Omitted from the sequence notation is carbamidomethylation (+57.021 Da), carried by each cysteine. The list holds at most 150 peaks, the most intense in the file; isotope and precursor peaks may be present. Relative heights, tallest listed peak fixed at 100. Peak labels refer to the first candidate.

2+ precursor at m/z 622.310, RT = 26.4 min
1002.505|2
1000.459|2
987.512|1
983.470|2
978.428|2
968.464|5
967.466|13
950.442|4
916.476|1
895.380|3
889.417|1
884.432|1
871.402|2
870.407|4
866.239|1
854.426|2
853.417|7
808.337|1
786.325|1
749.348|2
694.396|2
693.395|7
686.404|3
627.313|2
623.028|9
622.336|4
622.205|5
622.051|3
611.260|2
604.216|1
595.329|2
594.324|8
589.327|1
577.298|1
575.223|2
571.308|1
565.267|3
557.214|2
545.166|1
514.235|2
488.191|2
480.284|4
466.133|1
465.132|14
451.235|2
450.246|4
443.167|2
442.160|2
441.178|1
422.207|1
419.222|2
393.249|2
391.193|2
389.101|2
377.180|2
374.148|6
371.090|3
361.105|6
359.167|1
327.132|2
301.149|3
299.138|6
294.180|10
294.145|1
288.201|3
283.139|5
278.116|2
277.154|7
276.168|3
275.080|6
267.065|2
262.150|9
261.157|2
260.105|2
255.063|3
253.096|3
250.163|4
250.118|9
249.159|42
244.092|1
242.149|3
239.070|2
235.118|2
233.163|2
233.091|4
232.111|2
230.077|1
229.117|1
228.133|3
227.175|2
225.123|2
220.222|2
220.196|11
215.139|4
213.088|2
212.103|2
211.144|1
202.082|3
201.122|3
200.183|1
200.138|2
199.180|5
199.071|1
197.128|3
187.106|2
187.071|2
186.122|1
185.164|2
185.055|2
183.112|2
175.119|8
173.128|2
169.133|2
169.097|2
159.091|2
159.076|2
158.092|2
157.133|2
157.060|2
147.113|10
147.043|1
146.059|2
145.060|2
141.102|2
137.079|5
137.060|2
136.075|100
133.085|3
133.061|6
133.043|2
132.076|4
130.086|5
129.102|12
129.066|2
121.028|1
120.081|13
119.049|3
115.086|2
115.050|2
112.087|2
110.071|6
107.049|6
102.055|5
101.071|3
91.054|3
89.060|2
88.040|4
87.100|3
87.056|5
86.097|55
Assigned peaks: 147.113 is y1 | 294.180 is y2 | 393.249 is y3 | 480.284 is y4 | 594.324 is y5 | 693.395 is y6 | 853.417 is y7 | 967.466 is y8 | 277.154 is b2 | 391.193 is b3 | 950.442 is b8 | 129.102 is y1-H2O | 130.086 is y1-NH3 | 577.298 is y5-NH3 | 249.159 is a2 | 169.097 is int. SV-H2O | 187.106 is int. SV | 200.138 is int. LN-CO | 202.082 is int. NS | 228.133 is int. LN | 232.111 is int. CV-CO | 260.105 is int. CV | 275.080 is int. NC | 283.139 is int. VNS-H2O | 301.149 is int. VNS | 374.148 is int. NCV | 488.191 is int. NCVN | 86.097 is L/I immonium | 87.056 is N immonium | 120.081 is F immonium | 133.043 is C(cam) immonium | 136.075 is Y immonium | 87.100 is L/I immonium isotope | 137.079 is Y immonium isotope | 250.163 is a2 isotope | 595.329 is y5 isotope | 694.396 is y6 isotope | 854.426 is y7 isotope | 968.464 is y8 isotope
Candidate: YLNCVNSVFK
Match confidence: firm
Alternatives: -
PTMs: only the fixed ones
Calculated mass: 1242.6067 Da
Intensity explained: 55%
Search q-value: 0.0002
Species: Plasmodium falciparum
Observed mass: 1242.605 Da

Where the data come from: Species sampled: Plasmodium falciparum 3D7. Conditions of this sample: genotype: episomal PfRbx1-myc expression; treatment: Myc-Trap immunoprecipitation; extract: anti-Myc immunoprecipitate eluate. The proteins had been digested by trypsin. MS2 spectra: HCD, acquired on Q Exactive HF.